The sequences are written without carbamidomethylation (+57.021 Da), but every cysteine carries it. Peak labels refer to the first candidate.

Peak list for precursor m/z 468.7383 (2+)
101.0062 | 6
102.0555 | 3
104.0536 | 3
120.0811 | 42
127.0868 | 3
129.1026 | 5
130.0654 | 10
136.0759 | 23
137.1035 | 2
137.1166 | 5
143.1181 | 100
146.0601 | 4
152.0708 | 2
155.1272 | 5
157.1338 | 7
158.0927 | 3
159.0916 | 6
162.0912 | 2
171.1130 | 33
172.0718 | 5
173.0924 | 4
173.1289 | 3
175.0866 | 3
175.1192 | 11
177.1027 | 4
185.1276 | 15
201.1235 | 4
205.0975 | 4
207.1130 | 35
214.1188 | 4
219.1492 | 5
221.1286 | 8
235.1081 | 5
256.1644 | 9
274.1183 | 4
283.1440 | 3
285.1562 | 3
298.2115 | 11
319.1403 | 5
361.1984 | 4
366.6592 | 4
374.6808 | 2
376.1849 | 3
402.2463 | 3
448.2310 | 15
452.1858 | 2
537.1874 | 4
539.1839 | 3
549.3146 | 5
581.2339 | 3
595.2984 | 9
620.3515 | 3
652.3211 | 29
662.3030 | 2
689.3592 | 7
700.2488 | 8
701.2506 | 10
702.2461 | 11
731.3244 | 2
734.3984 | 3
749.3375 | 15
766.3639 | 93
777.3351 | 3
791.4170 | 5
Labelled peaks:
m/z 143.1181: a2
m/z 766.3639: y6
m/z 120.0811: Imm-F
m/z 207.1130: internal FS-CO
m/z 171.1130: b2
m/z 652.3211: y5
m/z 448.2310: y3
m/z 749.3375: y6-NH3
m/z 175.1192: y1
m/z 595.2984: y4
m/z 159.0916: Imm-W
m/z 235.1081: internal FS
m/z 172.0718: internal NG
m/z 319.1403: internal NGF
m/z 214.1188: internal VN
m/z 177.1027: internal GF-CO
m/z 274.1183: internal SW
m/z 361.1984: y2
m/z 205.0975: internal GF
m/z 285.1562: b3
m/z 158.0927: y1-NH3
m/z 374.6808: y6-H2O^2+
Peptide matches:
  AVNGFSWR 0.99
Mods: none
Elemental formula: C43H61N13O11
Backbone bonds with an ion: 6 of 7

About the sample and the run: The specimen is from Homo sapiens. The protease used was trypsin. Ions fragmented via HCD.